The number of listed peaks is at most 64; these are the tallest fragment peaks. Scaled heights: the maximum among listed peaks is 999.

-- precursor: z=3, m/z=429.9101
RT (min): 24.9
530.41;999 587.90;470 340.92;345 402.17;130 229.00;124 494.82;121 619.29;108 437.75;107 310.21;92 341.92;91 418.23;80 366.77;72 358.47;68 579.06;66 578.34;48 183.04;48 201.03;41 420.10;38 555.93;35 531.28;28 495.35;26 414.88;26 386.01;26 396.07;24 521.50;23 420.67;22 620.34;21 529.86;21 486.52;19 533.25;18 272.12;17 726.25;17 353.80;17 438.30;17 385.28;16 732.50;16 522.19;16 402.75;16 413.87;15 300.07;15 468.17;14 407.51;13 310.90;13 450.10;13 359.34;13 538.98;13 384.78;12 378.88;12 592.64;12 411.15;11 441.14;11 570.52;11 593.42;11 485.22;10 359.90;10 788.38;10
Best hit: IDANAALPHLPR (firm)
Calculated monoisotopic mass: 1286.7095 Da
Share of listed intensity explained: 63%
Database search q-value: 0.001
From protein: Probable tryptophanase (tnaA, Q9HMV2)
Residues: 344-355
Organism: Halobacterium salinarum
Measured neutral mass: 1286.708 Da
Peptide ends: one end was not made by the enzyme
Explained peaks:
201.03: a2
229.00: b2
310.21: y5 2+
366.77: y6 2+
396.07: b4-H2O
402.17: y7 2+
437.75: y8 2+
494.82: y9 2+
530.41: y10 2+
587.90: y11 2+
619.29: y5
620.34: y5 isotope

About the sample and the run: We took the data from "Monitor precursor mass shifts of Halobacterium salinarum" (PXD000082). Species in the dataset: Halobacterium salinarum and Homo sapiens. Sample details: strain: NRC-1; material: gas vesicle-depleted cell lysate; medium: complex Halobacterium medium with trace metals (CM+). Protein cleavage by trypsin. Note that the data were acquired on LTQ Orbitrap with CID fragmentation. Fragment masses are of low resolution, good to about 0.5 m/z.